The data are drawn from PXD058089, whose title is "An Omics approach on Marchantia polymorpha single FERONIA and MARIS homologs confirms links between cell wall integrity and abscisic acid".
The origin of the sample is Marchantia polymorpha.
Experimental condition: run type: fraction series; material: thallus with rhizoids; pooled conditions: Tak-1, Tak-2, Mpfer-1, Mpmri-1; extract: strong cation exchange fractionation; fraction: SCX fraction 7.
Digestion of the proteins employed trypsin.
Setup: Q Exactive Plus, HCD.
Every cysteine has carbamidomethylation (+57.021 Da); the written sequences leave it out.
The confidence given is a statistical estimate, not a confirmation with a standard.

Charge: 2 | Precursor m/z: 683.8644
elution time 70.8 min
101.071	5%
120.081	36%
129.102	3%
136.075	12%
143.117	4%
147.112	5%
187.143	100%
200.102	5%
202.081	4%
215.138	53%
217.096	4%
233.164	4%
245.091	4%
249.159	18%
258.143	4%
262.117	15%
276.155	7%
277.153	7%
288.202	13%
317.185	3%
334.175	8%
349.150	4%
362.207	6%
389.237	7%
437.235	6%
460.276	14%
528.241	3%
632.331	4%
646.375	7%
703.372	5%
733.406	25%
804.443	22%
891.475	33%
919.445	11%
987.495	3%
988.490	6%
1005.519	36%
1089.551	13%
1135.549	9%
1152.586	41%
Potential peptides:
- TLFNSASSVALEK, probability 0.99
Modified residues: none
Formula: C60H99N15O21
Matched intensity: 78%
Neutral mass: 1365.714 Da
Labelled peaks: 187.143 is a2; 215.138 is b2; 1152.586 is y11; 120.081 is immonium F; 1005.519 is y10; 891.475 is y9; 733.406 is y7; 804.443 is y8; 262.117 is internal FN; 460.276 is y4; 1135.549 is y11-NH3; 389.237 is y3; 646.375 is y6; 276.155 is y2; 988.490 is y10-NH3; 437.235 is y9-H2O^2; 362.207 is b3; 147.112 is y1; 349.150 is internal FNS; 258.143 is y2-H2O; 202.081 is internal NS; 129.102 is y1-H2O
Probable co-eluting peptide: YIGLSEASAADIR, charge 2, m/z 683.36; its peaks: 277.153 is b2; 288.202 is y2; 334.175 is b3; 632.331 is y6; 703.372 is y7; 919.445 is y9; 1089.551 is y11